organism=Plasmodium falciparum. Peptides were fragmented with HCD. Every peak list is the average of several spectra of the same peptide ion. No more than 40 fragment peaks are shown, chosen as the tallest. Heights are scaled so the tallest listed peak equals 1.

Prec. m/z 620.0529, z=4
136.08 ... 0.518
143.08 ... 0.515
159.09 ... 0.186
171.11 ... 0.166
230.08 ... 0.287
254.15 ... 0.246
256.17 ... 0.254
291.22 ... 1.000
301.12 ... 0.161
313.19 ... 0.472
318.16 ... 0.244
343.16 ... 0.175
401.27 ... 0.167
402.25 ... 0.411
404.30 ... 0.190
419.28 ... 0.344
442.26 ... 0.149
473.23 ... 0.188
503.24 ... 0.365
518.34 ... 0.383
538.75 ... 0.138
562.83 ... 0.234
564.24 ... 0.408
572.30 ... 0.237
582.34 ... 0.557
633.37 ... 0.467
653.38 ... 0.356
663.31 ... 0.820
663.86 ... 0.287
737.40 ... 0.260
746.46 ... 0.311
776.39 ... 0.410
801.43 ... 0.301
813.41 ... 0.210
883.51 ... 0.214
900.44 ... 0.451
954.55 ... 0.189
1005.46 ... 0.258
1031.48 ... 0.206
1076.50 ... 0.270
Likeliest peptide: (itraq4)-VC(cam)C(cam)VLNDAVGTLMSC(cam)AYQK(itraq4) 0.99
PTMs: an iTRAQ 4-plex tag on the N-terminus, carbamidomethylation on C2, carbamidomethylation on C3, carbamidomethylation on C15 and an iTRAQ 4-plex tag on K19 | Formula: C98[13C]6H173N27[15N]2O32S4 | Share of listed intensity explained: 55% | Bonds covered: 12 of 18 | Stretches of unproven order: V1-C3, N6-D7, V9-L12
Marked peaks:
- 291.22: y1
- 419.28: y2
- 582.34: y3
- 653.38: y4
- 813.41: y5
- 900.44: y6
- 1031.48: y7
- 564.24: b3
- 663.31: b4
- 776.39: b5
- 1005.46: b7
- 1076.50: b8
- 401.27: y2-18
- 402.25: y2-17
- 171.11: int(AV)
- 230.08: int(ND)
- 301.12: int(NDA)
- 343.16: int(LND)
- 136.08: imm Y